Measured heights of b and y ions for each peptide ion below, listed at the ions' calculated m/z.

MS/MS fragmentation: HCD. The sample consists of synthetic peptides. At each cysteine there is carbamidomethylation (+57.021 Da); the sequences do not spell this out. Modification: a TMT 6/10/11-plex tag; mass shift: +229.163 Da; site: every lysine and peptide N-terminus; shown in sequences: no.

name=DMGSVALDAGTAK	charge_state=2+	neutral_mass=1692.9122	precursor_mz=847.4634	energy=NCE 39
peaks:
* {1349.73, 6} = y12
* {1318.65, 3} = b12
* {1247.61, 5} = b11
* {1218.69, 7} = y11
* {1161.67, 4} = y10
* {1146.57, 6} = b10
* {1089.54, 8} = b9
* {1074.64, 6} = y9
* {1018.51, 48} = b8
* {975.57, 22} = y8
* {904.53, 24} = y7
* {903.48, 17} = b7
* {791.45, 42} = y6
* {790.40, 54} = b6
* {719.36, 46} = b5
* {676.42, 83} = y5
* {620.29, 69} = b4
* {605.38, 40} = y4
* {548.36, 19} = y3
* {533.26, 28} = b3
* {476.24, 32} = b2
* {447.31, 38} = y2
* {376.28, 72} = y1
* {345.20, 100} = b1
$$$$

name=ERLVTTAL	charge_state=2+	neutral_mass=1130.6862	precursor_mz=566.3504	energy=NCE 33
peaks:
* {1000.60, 10} = b7
* {929.56, 6} = b6
* {828.51, 6} = b5
* {773.49, 7} = y7
* {727.47, 7} = b4
* {515.31, 5} = b2
* {500.80, 100} = b7(2+)
* {465.28, 63} = b6(2+)
* {414.76, 14} = b5(2+)
* {405.23, 4} = y4
* {364.24, 6} = b4(2+)
* {359.21, 4} = b1
* {304.19, 6} = y3
* {203.14, 28} = y2
* {132.10, 21} = y1
$$$$

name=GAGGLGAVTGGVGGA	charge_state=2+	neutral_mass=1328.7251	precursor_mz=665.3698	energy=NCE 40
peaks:
* {1027.57, 18} = b11
* {970.55, 8} = b10
* {913.53, 5} = b9
* {812.48, 30} = b8
* {713.41, 100} = b7
* {642.38, 60} = b6
* {585.36, 18} = b5
* {472.27, 16} = b4
* {415.25, 4} = b3
* {358.23, 5} = b2
* {303.17, 4} = y4
* {204.10, 12} = y3
* {147.08, 3} = y2
$$$$

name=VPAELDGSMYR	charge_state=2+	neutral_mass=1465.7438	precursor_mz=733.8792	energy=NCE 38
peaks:
* {1138.52, 68} = y10
* {1129.58, 2} = b9
* {1041.47, 6} = y9
* {998.54, 5} = b8
* {911.50, 3} = b7
* {854.48, 8} = b6
* {841.39, 12} = y7
* {739.46, 3} = b5
* {728.30, 6} = y6
* {626.37, 15} = b4
* {613.28, 96} = y5
* {569.76, 2} = y10(2+)
* {556.25, 3} = y4
* {497.33, 5} = b3
* {469.22, 4} = y3
* {426.29, 2} = b2
* {338.18, 6} = y2
* {329.24, 100} = b1
* {175.12, 30} = y1
$$$$

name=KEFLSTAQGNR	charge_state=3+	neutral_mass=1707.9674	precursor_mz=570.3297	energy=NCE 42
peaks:
* {1122.55, 14} = y10
* {993.51, 21} = y9
* {976.62, 3} = b4
* {863.54, 4} = b3
* {846.44, 21} = y8
* {733.36, 51} = y7
* {716.47, 5} = b2
* {710.91, 6} = b9(2+)
* {682.40, 14} = b8(2+)
* {646.33, 21} = y6
* {618.37, 28} = b7(2+)
* {587.43, 6} = b1
* {582.86, 51} = b6(2+)
* {545.28, 27} = y5
* {532.33, 54} = b5(2+)
* {488.82, 34} = b4(2+)
* {474.24, 14} = y4
* {432.27, 70} = b3(2+)
* {358.74, 100} = b2(2+)
* {346.18, 15} = y3
* {294.22, 18} = b1(2+)
* {289.16, 4} = y2
* {175.12, 60} = y1
$$$$

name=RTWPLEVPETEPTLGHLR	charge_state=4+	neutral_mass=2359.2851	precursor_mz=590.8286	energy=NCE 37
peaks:
* {1337.74, 1} = b9
* {1111.65, 12} = b7
* {1023.56, 3} = y9
* {1012.58, 18} = b6
* {922.51, 4} = y8
* {883.54, 2} = b5
* {793.47, 62} = y7
* {784.42, 20} = b11(2+)
* {719.90, 17} = b10(2+)
* {696.42, 30} = y6
* {673.40, 3} = b3
* {669.37, 56} = b9(2+)
* {604.85, 9} = b8(2+)
* {595.37, 36} = y5
* {556.33, 97} = b7(2+)
* {506.79, 100} = b6(2+)
* {487.32, 1} = b2
* {482.28, 45} = y4
* {442.27, 7} = b5(2+)
* {425.26, 7} = y3
* {397.24, 29} = y7(2+)
* {386.27, 1} = b1
* {385.73, 2} = b4(2+)
* {348.71, 3} = y6(2+)
* {337.20, 1} = b3(2+)
* {308.18, 4} = y8(3+)
* {298.19, 4} = y5(2+)
* {288.20, 6} = y2
* {241.65, 3} = y4(2+)
* {213.13, 3} = y3(2+)
* {175.12, 12} = y1
$$$$

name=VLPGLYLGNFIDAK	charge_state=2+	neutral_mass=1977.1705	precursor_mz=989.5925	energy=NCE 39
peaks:
* {1536.86, 8} = y12
* {1531.87, 2} = b12
* {1439.81, 1} = y11
* {1382.79, 1} = y10
* {1303.76, 1} = b10
* {1269.70, 4} = y9
* {1156.69, 2} = b9
* {1106.64, 6} = y8
* {1042.65, 1} = b8
* {993.56, 12} = y7
* {985.63, 3} = b7
* {936.54, 4} = y6
* {872.54, 8} = b6
* {825.48, 1} = y13(2+)
* {822.49, 6} = y5
* {768.93, 2} = y12(2+)
* {709.48, 10} = b5
* {675.42, 9} = y4
* {596.40, 8} = b4
* {562.34, 17} = y3
* {539.38, 1} = b3
* {447.31, 67} = y2
* {442.32, 76} = b2
* {376.28, 20} = y1
* {329.24, 100} = b1
$$$$

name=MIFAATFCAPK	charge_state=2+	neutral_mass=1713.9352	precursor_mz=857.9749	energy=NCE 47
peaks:
* {864.49, 3} = b6
* {851.46, 1} = y5
* {763.44, 11} = b5
* {704.40, 3} = y4
* {692.40, 24} = b4
* {621.36, 32} = b3
* {544.37, 7} = y3
* {474.29, 44} = b2
* {473.33, 50} = y2
* {376.28, 19} = y1
* {361.21, 100} = b1
$$$$

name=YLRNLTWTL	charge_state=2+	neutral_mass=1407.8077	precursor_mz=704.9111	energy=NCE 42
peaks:
* {1176.67, 3} = b7
* {1016.59, 10} = y8
* {990.59, 20} = b6
* {903.50, 11} = y7
* {889.55, 6} = b5
* {776.46, 14} = b4
* {662.42, 17} = b3
* {639.36, 13} = b8(2+)
* {588.84, 21} = b7(2+)
* {506.32, 57} = b2
* {495.80, 44} = b6(2+)
* {445.28, 20} = b5(2+)
* {419.23, 3} = y3
* {393.23, 100} = b1
* {388.73, 60} = b4(2+)
* {233.15, 63} = y2
* {132.10, 29} = y1
$$$$

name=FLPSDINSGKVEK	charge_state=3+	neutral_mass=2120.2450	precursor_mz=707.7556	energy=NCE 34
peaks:
* {873.01, 19} = y12(2+)
* {816.47, 69} = y11(2+)
* {808.97, 6} = b11(2+)
* {789.43, 22} = b5
* {767.95, 3} = y10(2+)
* {759.44, 9} = b10(2+)
* {724.43, 3} = y9(2+)
* {666.92, 62} = y8(2+)
* {610.37, 12} = y7(2+)
* {604.39, 12} = y3
* {553.35, 19} = y6(2+)
* {509.84, 16} = y5(2+)
* {505.32, 16} = y2
* {490.32, 94} = b2
* {481.33, 9} = y4(2+)
* {377.24, 100} = b1
* {376.28, 28} = y1
$$$$

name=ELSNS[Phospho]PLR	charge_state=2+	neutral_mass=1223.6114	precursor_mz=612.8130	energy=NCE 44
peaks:
* {673.37, 18} = b4
* {559.33, 14} = b3
* {472.30, 14} = b2
* {385.26, 26} = y3
* {359.21, 29} = b1
* {288.20, 3} = y2
* {175.12, 100} = y1
$$$$

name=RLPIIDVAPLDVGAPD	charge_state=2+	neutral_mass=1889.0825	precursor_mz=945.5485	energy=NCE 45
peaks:
* {1432.87, 12} = b11
* {1107.71, 12} = b8
* {1036.67, 12} = b7
* {937.60, 84} = b6
* {822.58, 6} = b5
* {716.94, 11} = b11(2+)
* {709.49, 8} = b4
* {659.43, 2} = b10(2+)
* {602.88, 3} = b9(2+)
* {596.41, 2} = b3
* {554.36, 19} = b8(2+)
* {499.36, 8} = b2
* {386.27, 28} = b1
* {302.13, 3} = y3
* {231.10, 100} = y2
$$$$

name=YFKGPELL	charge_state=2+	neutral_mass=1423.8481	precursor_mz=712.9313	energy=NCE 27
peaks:
* {1032.63, 6} = y7
* {954.58, 2} = b4
* {897.56, 2} = b3
* {647.38, 100} = b7(2+)
* {590.84, 84} = b6(2+)
* {540.30, 6} = b2
* {528.30, 2} = y5
* {526.32, 2} = b5(2+)
* {477.79, 11} = b4(2+)
* {471.28, 2} = y4
* {393.23, 16} = b1
$$$$

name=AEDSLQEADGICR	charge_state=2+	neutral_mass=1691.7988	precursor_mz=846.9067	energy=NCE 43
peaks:
* {1263.56, 1} = y11
* {1245.58, 2} = b10
* {1188.56, 3} = b9
* {1148.54, 7} = y10
* {1073.53, 1} = b8
* {1061.50, 1} = y9
* {1002.49, 4} = b7
* {948.42, 2} = y8
* {873.45, 9} = b6
* {820.36, 2} = y7
* {745.39, 14} = b5
* {691.32, 8} = y6
* {632.31, 29} = b4
* {620.28, 3} = y5
* {545.28, 49} = b3
* {505.26, 100} = y4
* {430.25, 17} = b2
* {335.15, 11} = y2
* {301.21, 26} = b1
* {175.12, 42} = y1
$$$$